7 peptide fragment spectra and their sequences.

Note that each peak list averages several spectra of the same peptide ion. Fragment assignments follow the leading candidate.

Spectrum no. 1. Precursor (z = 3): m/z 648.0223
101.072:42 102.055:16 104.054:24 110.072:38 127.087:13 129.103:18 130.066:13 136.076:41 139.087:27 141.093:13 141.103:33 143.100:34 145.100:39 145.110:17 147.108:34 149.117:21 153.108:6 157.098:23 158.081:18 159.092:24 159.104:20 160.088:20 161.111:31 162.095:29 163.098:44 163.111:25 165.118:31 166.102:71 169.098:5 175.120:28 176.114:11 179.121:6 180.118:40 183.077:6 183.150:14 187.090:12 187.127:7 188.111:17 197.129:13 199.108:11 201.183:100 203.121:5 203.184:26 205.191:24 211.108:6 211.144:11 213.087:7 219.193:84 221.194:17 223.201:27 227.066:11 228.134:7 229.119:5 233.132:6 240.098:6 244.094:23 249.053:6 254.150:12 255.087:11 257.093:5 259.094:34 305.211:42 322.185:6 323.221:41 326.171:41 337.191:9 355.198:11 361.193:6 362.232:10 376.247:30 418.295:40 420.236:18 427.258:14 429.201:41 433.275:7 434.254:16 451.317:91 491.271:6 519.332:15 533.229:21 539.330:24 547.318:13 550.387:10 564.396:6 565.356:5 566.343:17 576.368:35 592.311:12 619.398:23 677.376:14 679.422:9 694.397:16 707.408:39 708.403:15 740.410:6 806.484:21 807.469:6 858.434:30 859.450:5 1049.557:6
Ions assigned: 451.317 is y1, 305.211 is cleaved tag, 101.072 is imm Q, 418.295 is b1, 707.408 is b4, 576.368 is b3, 104.054 is imm M, 806.484 is b5, 566.343 is y2, 694.397 is y3, 519.332 is b2, 708.403 is b4 M+1, 677.376 is y3-NH3, 1049.557 is b7
Top hit: [iTRAQ8plex]-LTGMVQDAQQN[Deamidated]K[iTRAQ8plex]
Estimated confidence: 90%
Close rivals: -
Calculated mass: 1941.0451 Da

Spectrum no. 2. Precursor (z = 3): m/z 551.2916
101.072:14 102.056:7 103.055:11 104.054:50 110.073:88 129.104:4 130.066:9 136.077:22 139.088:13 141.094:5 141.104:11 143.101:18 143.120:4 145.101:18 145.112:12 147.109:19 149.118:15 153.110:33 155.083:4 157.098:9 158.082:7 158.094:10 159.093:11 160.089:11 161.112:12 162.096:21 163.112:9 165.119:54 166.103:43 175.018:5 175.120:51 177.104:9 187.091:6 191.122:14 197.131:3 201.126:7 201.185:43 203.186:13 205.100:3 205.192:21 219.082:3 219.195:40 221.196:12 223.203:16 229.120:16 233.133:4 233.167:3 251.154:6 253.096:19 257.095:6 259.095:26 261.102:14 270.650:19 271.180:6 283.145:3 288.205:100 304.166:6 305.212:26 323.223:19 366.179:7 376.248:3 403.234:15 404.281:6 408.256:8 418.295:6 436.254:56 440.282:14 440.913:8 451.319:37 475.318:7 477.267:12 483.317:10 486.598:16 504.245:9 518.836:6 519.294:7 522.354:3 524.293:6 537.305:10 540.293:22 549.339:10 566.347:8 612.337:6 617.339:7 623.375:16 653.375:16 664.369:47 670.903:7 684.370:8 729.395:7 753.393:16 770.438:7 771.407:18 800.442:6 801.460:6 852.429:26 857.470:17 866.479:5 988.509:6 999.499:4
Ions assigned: 288.205 is y2, 110.073 is imm H, 436.254 is b1, 175.120 is y1, 104.054 is imm M, 664.369 is b3, 305.212 is cleaved tag, 852.429 is b5, 540.293 is y4, 270.650 is y4(2+), 857.470 is y7, 653.375 is y5, 403.234 is y3, 158.094 is y1-NH3, 549.339 is b2, 408.256 is a1, 366.179 is IHD internal, 988.509 is y8, 800.442 is y6, 271.180 is y2-NH3, 999.499 is b6
Top hit: [iTRAQ8plex]-MLDMGFIHDIR
Estimated confidence: 99%
Close rivals: -
Calculated mass: 1650.8529 Da

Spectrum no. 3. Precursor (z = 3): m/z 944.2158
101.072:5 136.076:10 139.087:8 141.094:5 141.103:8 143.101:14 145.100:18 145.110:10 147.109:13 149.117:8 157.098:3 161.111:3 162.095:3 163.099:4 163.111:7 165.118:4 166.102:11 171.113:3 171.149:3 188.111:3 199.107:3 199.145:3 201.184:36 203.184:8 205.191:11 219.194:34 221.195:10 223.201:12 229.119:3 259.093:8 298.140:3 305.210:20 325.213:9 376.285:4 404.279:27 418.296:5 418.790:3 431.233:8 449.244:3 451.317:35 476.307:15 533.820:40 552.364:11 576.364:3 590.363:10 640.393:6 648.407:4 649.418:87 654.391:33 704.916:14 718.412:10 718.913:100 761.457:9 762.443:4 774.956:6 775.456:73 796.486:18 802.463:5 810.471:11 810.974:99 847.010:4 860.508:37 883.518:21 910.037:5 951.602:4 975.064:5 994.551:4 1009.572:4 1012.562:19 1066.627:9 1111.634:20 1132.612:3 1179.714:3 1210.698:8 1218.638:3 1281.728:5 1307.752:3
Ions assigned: 718.913 is b7(2+), 810.974 is b9(2+), 649.418 is y3, 775.456 is b8(2+), 533.820 is b4(2+), 860.508 is b10(2+), 451.317 is y1, 654.391 is b6(2+), 404.279 is b1, 883.518 is y5, 305.210 is cleaved tag, 1111.634 is y7, 1012.562 is y6, 796.486 is y4, 476.307 is b3(2+), 552.364 is y2, 590.363 is b5(2+), 1066.627 is b4, 325.213 is y3(2+), 1210.698 is y8, 910.037 is b11(2+), 1281.728 is y9, 802.463 is b9-NH3(2+), 101.072 is imm Q, 951.602 is b3, 994.551 is y6-H2O, 376.285 is a1, 1009.572 is b13-NH3(2+), 762.443 is y11(2+), 171.113 is AV internal, 418.790 is b2(2+), 1179.714 is b5, 229.119 is DL internal, 199.145 is VV internal, 171.149 is VV-CO internal, 199.107 is PT internal
Top hit: [iTRAQ8plex]-VK[iTRAQ8plex]DDLQELAVVESFPTK[iTRAQ8plex]
Estimated confidence: 99%
Close rivals: -
Calculated mass: 2829.6256 Da

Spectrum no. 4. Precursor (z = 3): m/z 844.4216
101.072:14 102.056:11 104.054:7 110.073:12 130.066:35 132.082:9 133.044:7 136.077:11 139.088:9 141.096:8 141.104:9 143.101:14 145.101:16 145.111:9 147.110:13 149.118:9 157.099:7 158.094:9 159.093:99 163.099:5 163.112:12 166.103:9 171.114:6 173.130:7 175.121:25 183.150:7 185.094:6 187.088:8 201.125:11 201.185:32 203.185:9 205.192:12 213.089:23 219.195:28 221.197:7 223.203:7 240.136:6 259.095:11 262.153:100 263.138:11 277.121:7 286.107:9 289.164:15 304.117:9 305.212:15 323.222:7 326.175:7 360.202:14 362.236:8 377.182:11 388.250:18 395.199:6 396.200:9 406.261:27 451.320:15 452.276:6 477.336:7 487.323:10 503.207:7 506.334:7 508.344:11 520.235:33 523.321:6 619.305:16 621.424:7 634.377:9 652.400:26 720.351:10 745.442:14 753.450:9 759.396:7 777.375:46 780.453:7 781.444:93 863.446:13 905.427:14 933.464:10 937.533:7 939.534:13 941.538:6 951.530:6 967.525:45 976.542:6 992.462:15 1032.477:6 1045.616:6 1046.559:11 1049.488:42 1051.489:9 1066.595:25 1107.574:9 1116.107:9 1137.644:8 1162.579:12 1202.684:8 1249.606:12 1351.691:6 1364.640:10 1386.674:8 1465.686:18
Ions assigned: 159.093 is imm W, 781.444 is b4, 777.375 is y8, 967.525 is b5, 1049.488 is y11, 520.235 is y5, 406.261 is b1, 652.400 is b3, 1066.595 is b6, 175.121 is y1, 1465.686 is y15, 619.305 is y6, 992.462 is y10, 305.212 is cleaved tag, 289.164 is y3, 101.072 is imm Q, 905.427 is y9, 360.202 is y4, 939.534 is a5, 1249.606 is y13, 1162.579 is y12, 102.056 is imm E, 201.125 is VT internal, 1364.640 is y14, 720.351 is y7, 487.323 is b2-H2O, 753.450 is a4, 304.117 is TN[Deamidated]S internal, 158.094 is y1-NH3, 286.107 is TN[Deamidated]S-H2O internal, 503.207 is y5-NH3, 173.130 is VT-CO internal, 277.121 is FE internal, 477.336 is a2, 133.044 is imm C(cam), 171.114 is LG internal, 1351.691 is b9-H2O
Top hit: [iTRAQ8plex]-TVFEWVTN[Deamidated]SLGSQGTVC[Carbamidomethyl]AGGR
Estimated confidence: 99%
Close rivals: -
Calculated mass: 2530.2429 Da

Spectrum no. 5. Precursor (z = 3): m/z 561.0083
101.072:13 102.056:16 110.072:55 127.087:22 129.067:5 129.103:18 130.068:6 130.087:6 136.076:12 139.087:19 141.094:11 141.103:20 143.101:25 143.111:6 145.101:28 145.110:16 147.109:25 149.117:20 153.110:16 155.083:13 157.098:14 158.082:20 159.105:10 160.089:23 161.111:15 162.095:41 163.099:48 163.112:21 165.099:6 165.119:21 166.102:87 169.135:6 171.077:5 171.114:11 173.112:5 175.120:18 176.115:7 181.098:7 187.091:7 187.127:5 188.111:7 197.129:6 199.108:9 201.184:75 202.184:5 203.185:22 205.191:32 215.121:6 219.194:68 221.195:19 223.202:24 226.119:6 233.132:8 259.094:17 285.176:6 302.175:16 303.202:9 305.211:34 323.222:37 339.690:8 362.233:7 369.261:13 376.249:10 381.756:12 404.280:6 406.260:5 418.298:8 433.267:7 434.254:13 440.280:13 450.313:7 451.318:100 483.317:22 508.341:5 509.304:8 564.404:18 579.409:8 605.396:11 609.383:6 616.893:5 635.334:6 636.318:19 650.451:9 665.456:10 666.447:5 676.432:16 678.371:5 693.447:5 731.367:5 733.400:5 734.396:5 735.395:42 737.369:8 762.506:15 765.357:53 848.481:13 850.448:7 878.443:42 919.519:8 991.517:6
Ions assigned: 451.318 is y1, 735.395 is b6, 305.211 is cleaved tag, 564.404 is y2, 762.506 is y4, 848.481 is b7, 381.756 is y4(2+), 665.456 is y3, 919.519 is b8, 678.371 is b5, 406.260 is b1
Top hit: [iTRAQ8plex]-TGSAGGLAPTLK[iTRAQ8plex]
Estimated confidence: 90%
Close rivals: -
Calculated mass: 1680.0031 Da

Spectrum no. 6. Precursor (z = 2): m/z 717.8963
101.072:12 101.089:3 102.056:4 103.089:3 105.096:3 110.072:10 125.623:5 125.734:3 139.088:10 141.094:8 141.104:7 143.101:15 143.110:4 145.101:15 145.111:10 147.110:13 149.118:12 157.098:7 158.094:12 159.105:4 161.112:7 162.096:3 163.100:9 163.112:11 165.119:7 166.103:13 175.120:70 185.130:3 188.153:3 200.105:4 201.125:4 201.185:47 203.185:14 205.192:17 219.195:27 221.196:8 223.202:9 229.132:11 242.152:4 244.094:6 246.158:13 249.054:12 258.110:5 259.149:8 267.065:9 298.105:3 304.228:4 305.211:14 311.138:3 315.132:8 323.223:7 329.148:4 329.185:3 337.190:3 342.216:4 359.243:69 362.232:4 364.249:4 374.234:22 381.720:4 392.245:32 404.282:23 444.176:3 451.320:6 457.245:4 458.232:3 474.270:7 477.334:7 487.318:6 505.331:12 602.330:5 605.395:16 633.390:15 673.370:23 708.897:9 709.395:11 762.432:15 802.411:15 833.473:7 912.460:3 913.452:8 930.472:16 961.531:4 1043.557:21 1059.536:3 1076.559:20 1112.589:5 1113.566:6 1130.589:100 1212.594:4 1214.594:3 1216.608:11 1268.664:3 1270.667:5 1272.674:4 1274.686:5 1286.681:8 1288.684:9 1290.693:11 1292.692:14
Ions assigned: 175.120 is y1, 359.243 is y3, 392.245 is b1, 673.370 is y6, 1043.557 is y9, 1076.559 is b7, 605.395 is a3, 930.472 is y8, 802.411 is y7, 762.432 is b4, 633.390 is b3, 305.211 is cleaved tag, 246.158 is y2, 101.072 is imm Q, 505.331 is b2, 158.094 is y1-NH3, 709.395 is precursor-NH3(2+), 229.132 is y2-NH3, 708.897 is precursor-H2O(2+), 913.452 is y8-NH3, 315.132 is AQD internal, 833.473 is b5, 477.334 is a2, 474.270 is y4, 487.318 is b2-H2O, 602.330 is y5, 329.148 is QEA internal, 364.249 is a1, 961.531 is b6, 342.216 is y3-NH3, 457.245 is y4-NH3, 102.056 is imm E, 1059.536 is b7-NH3, 337.190 is y6(2+), 311.138 is QEA-H2O internal, 912.460 is y8-H2O, 444.176 is EAQD internal
Top hit: [iTRAQ8plex]-SLQEAQDIAR
Estimated confidence: 99%
Close rivals: -
Calculated mass: 1433.7781 Da

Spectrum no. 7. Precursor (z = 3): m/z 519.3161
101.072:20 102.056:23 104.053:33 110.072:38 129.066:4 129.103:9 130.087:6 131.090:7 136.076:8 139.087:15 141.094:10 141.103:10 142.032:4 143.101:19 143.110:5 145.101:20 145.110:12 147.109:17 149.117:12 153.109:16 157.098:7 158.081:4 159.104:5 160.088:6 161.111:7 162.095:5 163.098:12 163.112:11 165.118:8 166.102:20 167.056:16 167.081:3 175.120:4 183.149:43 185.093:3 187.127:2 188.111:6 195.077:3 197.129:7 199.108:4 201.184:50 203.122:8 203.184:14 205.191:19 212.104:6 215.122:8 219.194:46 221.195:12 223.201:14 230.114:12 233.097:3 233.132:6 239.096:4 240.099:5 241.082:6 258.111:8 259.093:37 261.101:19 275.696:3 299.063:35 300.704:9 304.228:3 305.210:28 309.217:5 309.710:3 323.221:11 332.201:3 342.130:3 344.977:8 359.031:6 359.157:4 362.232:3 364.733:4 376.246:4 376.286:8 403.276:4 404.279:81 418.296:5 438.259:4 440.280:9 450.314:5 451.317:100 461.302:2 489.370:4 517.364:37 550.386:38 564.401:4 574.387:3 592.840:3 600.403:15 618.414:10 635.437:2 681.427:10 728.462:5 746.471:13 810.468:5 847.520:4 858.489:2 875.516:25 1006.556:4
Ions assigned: 451.317 is y1, 404.279 is b1, 550.386 is y2, 517.364 is b2, 104.053 is imm M, 305.210 is cleaved tag, 875.516 is b5, 102.056 is imm E, 101.072 is imm Q, 600.403 is b3-H2O, 746.471 is b4, 681.427 is y3, 618.414 is b3, 376.286 is a1, 810.468 is y4, 728.462 is b4-H2O, 489.370 is a2, 847.520 is a5, 359.157 is TQE internal, 1006.556 is b6, 275.696 is y2(2+), 858.489 is b5-NH3
Top hit: [iTRAQ8plex]-VLTQEMVK[iTRAQ8plex]
Estimated confidence: 99%
Close rivals: -
Calculated mass: 1554.9265 Da

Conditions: The sample material stems from Escherichia coli. Frag. method: HCD.